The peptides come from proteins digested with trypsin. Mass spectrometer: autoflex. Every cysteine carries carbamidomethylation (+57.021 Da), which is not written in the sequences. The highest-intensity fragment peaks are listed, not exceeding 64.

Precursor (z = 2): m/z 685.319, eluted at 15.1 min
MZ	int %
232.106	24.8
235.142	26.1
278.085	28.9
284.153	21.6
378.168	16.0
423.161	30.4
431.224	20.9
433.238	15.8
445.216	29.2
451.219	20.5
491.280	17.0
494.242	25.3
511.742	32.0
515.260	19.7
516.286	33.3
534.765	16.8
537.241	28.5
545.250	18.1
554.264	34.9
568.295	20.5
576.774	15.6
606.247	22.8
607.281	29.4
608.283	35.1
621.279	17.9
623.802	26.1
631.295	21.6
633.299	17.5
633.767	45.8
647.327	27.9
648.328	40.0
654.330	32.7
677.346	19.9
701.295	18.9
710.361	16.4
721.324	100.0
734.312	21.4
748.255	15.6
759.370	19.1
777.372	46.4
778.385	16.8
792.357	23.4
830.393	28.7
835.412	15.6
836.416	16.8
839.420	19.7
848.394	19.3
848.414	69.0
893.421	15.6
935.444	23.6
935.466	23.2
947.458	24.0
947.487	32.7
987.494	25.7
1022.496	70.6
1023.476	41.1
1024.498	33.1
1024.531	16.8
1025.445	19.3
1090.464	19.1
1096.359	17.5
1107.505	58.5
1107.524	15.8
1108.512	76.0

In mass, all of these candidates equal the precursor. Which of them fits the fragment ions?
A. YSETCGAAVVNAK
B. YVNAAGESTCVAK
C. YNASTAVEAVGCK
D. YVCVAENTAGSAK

D - YVCVAENTAGSAK. Count the b and y ions that match: 0 for A, 3 for B, 1 for C and 8 for D.

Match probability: 0.99
Fragment ions: 1108.512 -> y(11) 13C, 848.414 -> y(9), 1107.505 -> y(11), 777.372 -> y(8), 648.328 -> y(7), 554.264 -> y(11)++, 516.286 -> y(6)-H2O, 947.487 -> y(10), 423.161 -> b(3), 830.393 -> y(9)-H2O, 235.142 -> a(2), 631.295 -> y(7)-NH3, 759.370 -> y(8)-H2O, 1090.464 -> y(11)-NH3, 545.250 -> y(11)-H2O++, 433.238 -> y(5)